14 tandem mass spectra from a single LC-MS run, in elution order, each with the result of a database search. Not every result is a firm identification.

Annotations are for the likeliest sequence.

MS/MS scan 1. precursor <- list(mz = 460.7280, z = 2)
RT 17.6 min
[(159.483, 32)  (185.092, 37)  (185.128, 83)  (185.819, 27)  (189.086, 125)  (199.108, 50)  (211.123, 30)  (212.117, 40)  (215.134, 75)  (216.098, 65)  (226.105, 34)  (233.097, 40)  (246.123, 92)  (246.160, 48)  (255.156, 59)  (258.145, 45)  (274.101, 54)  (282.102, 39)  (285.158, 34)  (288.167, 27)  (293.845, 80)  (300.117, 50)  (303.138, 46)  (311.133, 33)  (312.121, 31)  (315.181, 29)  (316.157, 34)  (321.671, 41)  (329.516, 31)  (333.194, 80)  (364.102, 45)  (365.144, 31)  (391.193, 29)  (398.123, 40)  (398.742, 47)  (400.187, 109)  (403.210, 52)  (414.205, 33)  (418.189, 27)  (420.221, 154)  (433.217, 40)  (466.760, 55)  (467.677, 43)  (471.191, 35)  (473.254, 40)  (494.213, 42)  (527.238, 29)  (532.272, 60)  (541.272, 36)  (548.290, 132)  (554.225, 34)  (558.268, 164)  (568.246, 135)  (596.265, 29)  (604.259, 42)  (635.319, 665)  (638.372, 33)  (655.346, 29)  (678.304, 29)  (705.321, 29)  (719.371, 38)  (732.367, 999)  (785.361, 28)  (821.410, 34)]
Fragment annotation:
- 333.194: y2+
- 420.221: y3+
- 548.290: y5+
- 635.319: y6+
- 732.367: y7+
- 189.086: b2+
- 315.181: y2-H2O+
- 473.254: y4-H2O+
- 258.145: a3+
- 185.092: internal PS
- 199.108: internal TP
- 216.098: internal SGA
- 400.187: internal PSGAS
Candidate: STPSGASWK 95%

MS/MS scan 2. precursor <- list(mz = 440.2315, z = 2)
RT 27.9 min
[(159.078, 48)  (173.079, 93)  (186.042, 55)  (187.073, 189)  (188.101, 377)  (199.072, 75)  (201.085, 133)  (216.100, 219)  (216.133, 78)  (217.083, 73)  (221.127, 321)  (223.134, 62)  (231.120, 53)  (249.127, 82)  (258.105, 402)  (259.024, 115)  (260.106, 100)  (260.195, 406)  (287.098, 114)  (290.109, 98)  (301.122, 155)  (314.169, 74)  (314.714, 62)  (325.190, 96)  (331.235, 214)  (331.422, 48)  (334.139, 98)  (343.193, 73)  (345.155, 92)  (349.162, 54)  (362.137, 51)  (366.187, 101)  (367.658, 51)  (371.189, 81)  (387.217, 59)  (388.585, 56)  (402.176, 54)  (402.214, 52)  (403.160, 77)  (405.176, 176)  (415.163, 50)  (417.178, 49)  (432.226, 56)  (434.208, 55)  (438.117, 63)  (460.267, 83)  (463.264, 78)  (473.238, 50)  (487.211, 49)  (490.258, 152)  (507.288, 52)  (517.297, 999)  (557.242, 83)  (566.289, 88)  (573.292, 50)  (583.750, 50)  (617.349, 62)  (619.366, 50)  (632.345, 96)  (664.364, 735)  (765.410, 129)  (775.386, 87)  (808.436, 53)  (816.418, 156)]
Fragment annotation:
- 260.195: y2+
- 331.235: y3+
- 517.297: y5+
- 664.364: y6+
- 765.410: y7+
- 216.100: b2+
- 199.072: b2-NH3+
- 345.155: b3-H2O+
- 402.176: b4-H2O+
- 403.160: b4-NH3+
- 188.101: a2+
- 201.085: internal EA
- 314.169: internal EAL
- 334.139: internal FGE
- 371.189: internal GEAL
- 405.176: internal FGEA
Candidate: NTFGEALK 99%

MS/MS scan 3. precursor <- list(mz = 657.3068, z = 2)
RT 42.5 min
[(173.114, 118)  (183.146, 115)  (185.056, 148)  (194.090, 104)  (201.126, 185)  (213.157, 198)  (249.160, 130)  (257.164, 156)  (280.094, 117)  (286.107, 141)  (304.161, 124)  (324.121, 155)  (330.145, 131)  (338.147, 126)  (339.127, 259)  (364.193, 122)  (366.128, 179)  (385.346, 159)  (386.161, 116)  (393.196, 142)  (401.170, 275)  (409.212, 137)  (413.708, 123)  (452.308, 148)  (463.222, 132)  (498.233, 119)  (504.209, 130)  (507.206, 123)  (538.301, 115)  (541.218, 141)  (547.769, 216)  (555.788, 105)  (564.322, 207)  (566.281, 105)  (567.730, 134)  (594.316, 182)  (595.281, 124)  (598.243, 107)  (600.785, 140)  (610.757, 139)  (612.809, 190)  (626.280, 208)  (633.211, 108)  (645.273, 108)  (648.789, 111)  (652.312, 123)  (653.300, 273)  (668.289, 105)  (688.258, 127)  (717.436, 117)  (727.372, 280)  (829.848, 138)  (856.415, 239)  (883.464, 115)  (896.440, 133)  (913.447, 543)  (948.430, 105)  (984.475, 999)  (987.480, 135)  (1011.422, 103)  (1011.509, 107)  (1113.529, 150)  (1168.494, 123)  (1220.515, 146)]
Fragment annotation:
- 304.161: y2+
- 564.322: y4+
- 727.372: y5+
- 364.193: y5++
- 856.415: y6+
- 913.447: y7+
- 984.475: y8+
- 330.145: b3+
- 547.769: y9-H2O++
- 185.056: b2-NH3+
- 648.789: prec-NH3++
- 463.222: internal GEYI
Candidate: SNQAGEYIFER 99%

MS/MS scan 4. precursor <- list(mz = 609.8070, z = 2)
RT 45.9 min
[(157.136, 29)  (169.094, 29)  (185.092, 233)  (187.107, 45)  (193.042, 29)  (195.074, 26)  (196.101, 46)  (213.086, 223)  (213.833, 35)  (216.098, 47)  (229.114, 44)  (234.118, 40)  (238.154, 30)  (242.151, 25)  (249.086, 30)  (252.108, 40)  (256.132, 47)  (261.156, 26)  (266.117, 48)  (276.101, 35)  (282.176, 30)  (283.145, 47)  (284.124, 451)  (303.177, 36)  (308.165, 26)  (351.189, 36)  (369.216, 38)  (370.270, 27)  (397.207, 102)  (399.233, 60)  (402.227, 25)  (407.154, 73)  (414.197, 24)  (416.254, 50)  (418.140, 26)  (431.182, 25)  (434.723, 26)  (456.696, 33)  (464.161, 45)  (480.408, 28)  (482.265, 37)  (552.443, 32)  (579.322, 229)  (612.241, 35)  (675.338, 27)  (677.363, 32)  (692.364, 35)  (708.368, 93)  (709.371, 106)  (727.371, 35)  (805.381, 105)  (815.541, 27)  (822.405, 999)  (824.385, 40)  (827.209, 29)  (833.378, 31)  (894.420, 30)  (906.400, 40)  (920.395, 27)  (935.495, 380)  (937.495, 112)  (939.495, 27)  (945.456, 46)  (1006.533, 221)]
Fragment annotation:
- 303.177: y2+
- 416.254: y3+
- 579.322: y4+
- 708.368: y5+
- 822.405: y6+
- 935.495: y7+
- 1006.533: y8+
- 213.086: b2+
- 284.124: b3+
- 397.207: b4+
- 399.233: y3-NH3+
- 805.381: y6-NH3+
- 195.074: b2-H2O+
- 266.117: b3-H2O+
- 185.092: a2+
- 256.132: a3+
- 242.151: internal IQ
- 407.154: internal NEY
Candidate: DPAINEYIQR 99%

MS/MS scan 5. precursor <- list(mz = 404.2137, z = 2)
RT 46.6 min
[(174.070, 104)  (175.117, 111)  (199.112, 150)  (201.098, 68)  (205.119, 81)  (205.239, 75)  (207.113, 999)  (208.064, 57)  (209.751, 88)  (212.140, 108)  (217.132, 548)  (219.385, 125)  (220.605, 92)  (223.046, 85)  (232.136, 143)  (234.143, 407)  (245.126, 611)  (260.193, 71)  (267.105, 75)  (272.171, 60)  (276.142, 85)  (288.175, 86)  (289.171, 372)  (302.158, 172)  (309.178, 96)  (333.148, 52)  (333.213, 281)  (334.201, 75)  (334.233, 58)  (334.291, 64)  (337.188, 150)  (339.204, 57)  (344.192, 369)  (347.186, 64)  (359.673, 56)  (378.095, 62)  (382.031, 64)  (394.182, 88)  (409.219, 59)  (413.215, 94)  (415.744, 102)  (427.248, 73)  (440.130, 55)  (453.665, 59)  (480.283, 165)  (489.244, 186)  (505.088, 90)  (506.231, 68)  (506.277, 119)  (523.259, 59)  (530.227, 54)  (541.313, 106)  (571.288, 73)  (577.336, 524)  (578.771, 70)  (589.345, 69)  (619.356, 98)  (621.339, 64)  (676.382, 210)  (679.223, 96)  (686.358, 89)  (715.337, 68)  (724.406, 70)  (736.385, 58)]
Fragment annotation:
- 175.117: y1+
- 506.277: y4+
- 619.356: y5+
- 676.382: y6+
- 302.158: b3+
- 489.244: y4-NH3+
- 245.126: y4-NH3++
Candidate: MGLSLMR 95%

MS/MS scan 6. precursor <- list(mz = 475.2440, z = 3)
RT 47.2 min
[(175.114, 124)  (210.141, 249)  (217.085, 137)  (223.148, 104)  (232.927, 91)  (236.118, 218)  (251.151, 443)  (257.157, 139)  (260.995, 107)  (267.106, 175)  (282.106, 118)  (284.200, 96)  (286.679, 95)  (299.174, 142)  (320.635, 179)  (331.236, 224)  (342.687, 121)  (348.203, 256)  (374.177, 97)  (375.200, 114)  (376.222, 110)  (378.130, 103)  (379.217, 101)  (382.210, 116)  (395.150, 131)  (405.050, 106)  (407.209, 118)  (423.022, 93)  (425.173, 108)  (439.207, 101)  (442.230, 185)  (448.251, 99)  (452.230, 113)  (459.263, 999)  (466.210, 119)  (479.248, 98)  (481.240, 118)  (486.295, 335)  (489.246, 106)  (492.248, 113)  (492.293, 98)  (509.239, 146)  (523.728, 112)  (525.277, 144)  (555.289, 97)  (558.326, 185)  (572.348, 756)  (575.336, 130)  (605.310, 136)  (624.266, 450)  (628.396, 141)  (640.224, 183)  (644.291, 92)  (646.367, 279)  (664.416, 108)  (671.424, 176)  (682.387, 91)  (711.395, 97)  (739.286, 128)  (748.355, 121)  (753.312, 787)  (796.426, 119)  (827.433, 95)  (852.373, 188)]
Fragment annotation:
- 459.263: y4+
- 572.348: y5+
- 286.679: y5++
- 671.424: y6+
- 267.106: b2+
- 509.239: b4+
- 624.266: b5+
- 753.312: b6+
- 852.373: b7+
- 257.157: y2-NH3+
- 481.240: a4+
Candidate: HEEIDEVIGQVR 99%

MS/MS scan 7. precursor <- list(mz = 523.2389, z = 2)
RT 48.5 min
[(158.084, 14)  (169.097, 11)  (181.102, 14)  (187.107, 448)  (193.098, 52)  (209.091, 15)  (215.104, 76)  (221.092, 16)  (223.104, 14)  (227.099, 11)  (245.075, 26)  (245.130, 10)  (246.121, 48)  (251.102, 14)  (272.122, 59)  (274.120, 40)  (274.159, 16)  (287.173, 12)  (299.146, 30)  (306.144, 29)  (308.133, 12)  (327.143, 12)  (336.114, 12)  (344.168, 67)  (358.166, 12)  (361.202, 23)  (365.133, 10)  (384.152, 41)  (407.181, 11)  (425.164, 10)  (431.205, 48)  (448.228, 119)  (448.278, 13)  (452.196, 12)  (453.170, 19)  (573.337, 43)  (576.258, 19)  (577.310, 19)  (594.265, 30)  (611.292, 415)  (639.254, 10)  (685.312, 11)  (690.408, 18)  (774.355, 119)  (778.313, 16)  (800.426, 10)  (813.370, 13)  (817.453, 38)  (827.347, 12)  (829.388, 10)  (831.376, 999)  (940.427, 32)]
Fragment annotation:
- 361.202: y2+
- 448.228: y3+
- 611.292: y4+
- 774.355: y5+
- 831.376: y6+
- 215.104: b2+
- 272.122: b3+
- 344.168: y2-NH3+
- 431.205: y3-NH3+
- 594.265: y4-NH3+
- 813.370: y6-H2O+
- 407.181: y6-H2O++
- 187.107: a2+
- 193.098: internal GY-CO
- 221.092: internal GY
- 246.121: internal SW-CO
- 251.102: internal YS
- 274.120: internal SW
- 384.152: internal GYY
Candidate: DVGYYSWR 99%

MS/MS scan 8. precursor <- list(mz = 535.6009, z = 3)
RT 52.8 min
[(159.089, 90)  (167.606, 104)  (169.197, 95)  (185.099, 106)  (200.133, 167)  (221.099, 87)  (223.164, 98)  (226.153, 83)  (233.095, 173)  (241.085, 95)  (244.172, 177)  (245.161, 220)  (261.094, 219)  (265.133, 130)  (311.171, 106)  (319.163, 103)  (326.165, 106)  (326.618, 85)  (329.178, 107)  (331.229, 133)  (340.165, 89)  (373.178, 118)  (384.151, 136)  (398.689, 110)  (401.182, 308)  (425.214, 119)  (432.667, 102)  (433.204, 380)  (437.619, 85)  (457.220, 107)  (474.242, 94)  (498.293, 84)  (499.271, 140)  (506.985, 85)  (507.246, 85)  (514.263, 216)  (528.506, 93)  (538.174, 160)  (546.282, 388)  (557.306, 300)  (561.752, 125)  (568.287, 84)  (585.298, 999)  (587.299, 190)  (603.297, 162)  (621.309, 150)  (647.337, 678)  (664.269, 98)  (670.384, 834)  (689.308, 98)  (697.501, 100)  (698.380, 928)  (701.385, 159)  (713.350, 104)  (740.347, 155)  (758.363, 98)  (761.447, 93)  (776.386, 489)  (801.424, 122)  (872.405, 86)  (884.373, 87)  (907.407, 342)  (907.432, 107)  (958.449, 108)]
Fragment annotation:
- 319.163: y3+
- 433.204: y4+
- 546.282: y5+
- 647.337: y6+
- 776.386: y7+
- 907.407: y8+
- 401.182: b3+
- 514.263: b4+
- 585.298: b5+
- 698.380: b6+
- 958.449: b8+
- 265.133: y5-NH3++
- 758.363: y7-H2O+
- 384.151: b3-NH3+
- 373.178: a3+
- 557.306: a5+
- 670.384: a6+
Candidate: RDEIAIMETINN(deam)GK 90%; RDEIAIMETIN(deam)NGK 5%
Too few site-determining ions to place the modification firmly.

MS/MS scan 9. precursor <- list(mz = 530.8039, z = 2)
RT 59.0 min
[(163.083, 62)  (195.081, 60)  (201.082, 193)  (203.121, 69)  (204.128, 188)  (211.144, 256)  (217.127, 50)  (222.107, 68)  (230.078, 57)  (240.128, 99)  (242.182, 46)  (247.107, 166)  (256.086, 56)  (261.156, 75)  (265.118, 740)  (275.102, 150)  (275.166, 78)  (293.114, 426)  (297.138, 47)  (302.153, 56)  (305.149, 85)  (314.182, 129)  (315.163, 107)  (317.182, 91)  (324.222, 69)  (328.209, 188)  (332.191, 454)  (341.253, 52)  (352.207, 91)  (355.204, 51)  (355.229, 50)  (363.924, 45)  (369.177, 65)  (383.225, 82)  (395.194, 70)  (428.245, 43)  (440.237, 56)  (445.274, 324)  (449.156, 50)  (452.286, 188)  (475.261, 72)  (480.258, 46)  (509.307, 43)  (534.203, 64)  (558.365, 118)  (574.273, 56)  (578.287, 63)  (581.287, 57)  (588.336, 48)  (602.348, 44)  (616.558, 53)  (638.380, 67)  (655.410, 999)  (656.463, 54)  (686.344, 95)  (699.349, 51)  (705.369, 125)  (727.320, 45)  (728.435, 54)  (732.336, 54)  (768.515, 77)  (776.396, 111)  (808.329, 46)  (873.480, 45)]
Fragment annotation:
- 332.191: y3+
- 445.274: y4+
- 655.410: y6+
- 328.209: y6++
- 293.114: b2+
- 314.182: y3-H2O+
- 315.163: y3-NH3+
- 428.245: y4-NH3+
- 638.380: y6-NH3+
- 275.102: b2-H2O+
- 265.118: a2+
- 211.144: internal LP
- 452.286: internal PLLQ
- 509.307: internal PLLQG
Candidate: EYLPLLQGK 99%

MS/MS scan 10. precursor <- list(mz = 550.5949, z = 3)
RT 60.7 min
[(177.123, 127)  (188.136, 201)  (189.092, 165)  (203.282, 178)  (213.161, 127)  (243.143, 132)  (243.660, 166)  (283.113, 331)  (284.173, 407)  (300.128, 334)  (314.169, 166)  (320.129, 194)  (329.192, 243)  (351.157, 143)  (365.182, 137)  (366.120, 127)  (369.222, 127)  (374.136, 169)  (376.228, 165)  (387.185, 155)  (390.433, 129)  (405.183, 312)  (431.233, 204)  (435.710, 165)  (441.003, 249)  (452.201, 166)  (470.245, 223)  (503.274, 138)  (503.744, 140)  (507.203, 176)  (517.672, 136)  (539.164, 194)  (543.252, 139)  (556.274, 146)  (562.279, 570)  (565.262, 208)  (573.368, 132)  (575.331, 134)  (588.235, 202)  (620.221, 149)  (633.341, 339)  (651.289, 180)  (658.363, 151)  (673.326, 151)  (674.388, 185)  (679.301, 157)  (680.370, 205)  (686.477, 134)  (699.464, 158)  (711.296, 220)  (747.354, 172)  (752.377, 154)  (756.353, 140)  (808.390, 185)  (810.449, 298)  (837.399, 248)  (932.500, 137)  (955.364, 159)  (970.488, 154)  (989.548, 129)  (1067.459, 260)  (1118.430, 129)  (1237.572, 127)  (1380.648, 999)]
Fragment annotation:
- 284.173: y2+
- 431.233: y3+
- 562.279: y4+
- 837.399: y7+
- 1067.459: y9+
- 1237.572: y11+
Candidate: LGQNGLDN(deam)GFAMFHK 70%

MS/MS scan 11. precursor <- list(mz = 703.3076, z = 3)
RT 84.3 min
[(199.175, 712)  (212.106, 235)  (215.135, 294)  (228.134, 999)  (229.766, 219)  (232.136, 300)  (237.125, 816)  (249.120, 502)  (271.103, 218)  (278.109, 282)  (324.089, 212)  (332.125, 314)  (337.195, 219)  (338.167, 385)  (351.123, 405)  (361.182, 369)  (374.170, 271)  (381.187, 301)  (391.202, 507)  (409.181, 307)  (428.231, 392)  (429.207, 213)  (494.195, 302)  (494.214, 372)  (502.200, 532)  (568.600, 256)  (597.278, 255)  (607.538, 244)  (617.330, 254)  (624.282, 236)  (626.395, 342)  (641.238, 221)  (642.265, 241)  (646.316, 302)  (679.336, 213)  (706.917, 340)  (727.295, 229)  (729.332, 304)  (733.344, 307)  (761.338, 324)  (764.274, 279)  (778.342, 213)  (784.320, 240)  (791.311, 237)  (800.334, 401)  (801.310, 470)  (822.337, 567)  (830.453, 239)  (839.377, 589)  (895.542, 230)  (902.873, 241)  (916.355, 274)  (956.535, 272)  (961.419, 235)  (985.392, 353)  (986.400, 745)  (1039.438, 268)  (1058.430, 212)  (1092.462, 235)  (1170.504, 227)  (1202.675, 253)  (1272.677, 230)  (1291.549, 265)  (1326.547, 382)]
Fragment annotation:
- 237.125: y2+
- 338.167: y3+
- 839.377: y8+
- 228.134: b2+
- 391.202: b3+
- 800.334: b6+
- 985.392: b8+
- 1170.504: b10+
- 822.337: y8-NH3+
- 1291.549: y13-NH3+
- 374.170: b3-NH3+
- 1039.438: b9-NH3+
Candidate: INYYDMNAANVGWNGSTFA 85%

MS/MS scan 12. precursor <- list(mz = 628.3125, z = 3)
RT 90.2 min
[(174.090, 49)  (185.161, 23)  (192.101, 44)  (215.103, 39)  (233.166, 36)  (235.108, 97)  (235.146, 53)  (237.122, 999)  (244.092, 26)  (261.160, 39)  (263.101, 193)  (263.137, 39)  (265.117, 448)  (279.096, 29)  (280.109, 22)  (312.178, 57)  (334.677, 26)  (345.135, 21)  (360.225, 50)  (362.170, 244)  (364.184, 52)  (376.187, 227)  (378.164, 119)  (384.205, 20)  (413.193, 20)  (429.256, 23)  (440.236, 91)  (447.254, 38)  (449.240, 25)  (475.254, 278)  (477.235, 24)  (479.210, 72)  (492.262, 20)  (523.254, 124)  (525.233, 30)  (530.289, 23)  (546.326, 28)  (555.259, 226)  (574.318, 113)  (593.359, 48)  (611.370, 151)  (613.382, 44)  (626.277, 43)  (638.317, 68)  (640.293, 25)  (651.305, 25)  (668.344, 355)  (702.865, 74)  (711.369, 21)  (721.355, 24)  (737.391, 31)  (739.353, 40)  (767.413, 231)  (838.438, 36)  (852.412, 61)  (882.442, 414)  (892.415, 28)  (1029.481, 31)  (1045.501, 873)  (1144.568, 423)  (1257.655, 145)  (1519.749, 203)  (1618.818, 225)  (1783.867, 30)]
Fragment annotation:
- 312.178: y2+
- 440.236: y3+
- 555.259: y4+
- 668.344: y5+
- 334.677: y5++
- 767.413: y6+
- 384.205: y6++
- 882.442: y7+
- 1045.501: y8+
- 523.254: y8++
- 1144.568: y9+
- 1257.655: y10+
- 702.865: y11++
- 1519.749: y12+
- 1618.818: y13+
- 265.117: b2+
- 364.184: b3+
- 479.210: b4+
- 626.277: b5+
- 739.353: b6+
- 838.438: b7+
- 721.355: b6-H2O+
- 237.122: a2+
- 711.369: a6+
- 215.103: internal VD
- 233.166: internal FL-CO
- 235.108: internal DF-CO
- 244.092: internal DQ
- 261.160: internal FL
- 263.101: internal DF
- 263.137: internal YV
- 279.096: internal YD
- 360.225: internal FLV
- 362.170: internal VDF
- 376.187: internal DFL
- 378.164: internal YVD
- 475.254: internal VDFL
- 477.235: internal VYDV
- 525.233: internal YVDF
Candidate: TYVDFLVYDVLDQHR 99%

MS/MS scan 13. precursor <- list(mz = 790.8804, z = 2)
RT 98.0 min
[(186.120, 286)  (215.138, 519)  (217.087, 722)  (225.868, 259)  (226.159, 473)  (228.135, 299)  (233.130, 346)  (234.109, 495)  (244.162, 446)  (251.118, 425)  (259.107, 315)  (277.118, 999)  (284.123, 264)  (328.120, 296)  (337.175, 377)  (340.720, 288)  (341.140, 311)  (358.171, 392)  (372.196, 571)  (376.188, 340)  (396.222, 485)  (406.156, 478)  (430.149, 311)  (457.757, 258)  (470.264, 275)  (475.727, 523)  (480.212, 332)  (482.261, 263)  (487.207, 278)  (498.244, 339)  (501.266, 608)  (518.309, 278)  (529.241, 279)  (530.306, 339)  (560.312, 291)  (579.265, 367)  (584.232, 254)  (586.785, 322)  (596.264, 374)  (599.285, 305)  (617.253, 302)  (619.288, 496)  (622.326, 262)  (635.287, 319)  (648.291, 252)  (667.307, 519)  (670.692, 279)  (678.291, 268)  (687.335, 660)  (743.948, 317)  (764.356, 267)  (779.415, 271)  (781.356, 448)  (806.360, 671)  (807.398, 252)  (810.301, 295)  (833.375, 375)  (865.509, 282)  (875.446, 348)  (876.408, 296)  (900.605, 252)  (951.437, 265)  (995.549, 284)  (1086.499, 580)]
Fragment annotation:
- 234.109: y2+
- 501.266: y5+
- 687.335: y6+
- 277.118: b2+
- 376.188: b3+
- 259.107: b2-H2O+
- 358.171: b3-H2O+
- 876.408: b7-H2O+
Candidate: EFVEEFIWPAVQS 75%

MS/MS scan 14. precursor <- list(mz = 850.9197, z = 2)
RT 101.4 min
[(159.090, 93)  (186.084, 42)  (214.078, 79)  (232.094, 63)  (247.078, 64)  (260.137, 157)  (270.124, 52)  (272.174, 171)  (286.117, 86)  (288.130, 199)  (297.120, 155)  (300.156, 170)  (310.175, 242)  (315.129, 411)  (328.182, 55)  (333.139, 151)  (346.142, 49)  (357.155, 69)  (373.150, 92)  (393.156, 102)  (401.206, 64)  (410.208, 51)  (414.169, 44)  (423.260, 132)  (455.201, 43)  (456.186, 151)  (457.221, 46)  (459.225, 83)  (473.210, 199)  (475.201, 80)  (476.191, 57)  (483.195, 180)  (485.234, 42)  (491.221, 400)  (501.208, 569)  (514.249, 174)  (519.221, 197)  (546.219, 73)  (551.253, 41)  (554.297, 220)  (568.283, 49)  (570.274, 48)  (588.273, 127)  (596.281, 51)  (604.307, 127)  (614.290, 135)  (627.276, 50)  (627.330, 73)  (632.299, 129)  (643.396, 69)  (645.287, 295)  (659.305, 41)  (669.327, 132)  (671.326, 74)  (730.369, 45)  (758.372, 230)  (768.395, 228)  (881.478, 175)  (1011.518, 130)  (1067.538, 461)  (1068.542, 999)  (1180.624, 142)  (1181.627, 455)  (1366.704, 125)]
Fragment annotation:
- 310.175: y2+
- 423.260: y3+
- 554.297: y4+
- 669.327: y5+
- 768.395: y6+
- 881.478: y7+
- 1067.538: y9+
- 1180.624: y10+
- 1366.704: y11+
- 232.094: b3+
- 333.139: b4+
- 519.221: b5+
- 632.299: b6+
- 315.129: b4-H2O+
- 501.208: b5-H2O+
- 614.290: b6-H2O+
- 491.221: a5+
- 604.307: a6+
- 300.156: internal IGE
- 346.142: internal VDM
- 459.225: internal IVDM
- 159.090: imm W
- 1068.542: y9+ 13C
- 1181.627: y10+ 13C
Candidate: SGSTWIGEIVDMIYK selected as M+2 99%

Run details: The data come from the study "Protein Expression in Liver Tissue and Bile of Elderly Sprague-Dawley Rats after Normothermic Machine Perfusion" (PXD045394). Sample origin: Rattus norvegicus. The study asks how donor age affects liver graft quality during normothermic ex vivo machine perfusion. Livers from 3- and 12-month-old rats were either perfused for 6 hours at 37 °C or kept in static cold storage as reference (6 per group). Liver tissue and bile after perfusion were analysed by label-free proteomics. The sample: strain: Sprague-Dawley; material: liver tissue. Digestion of the proteins employed trypsin. Tandem mass spectra were obtained on impact II.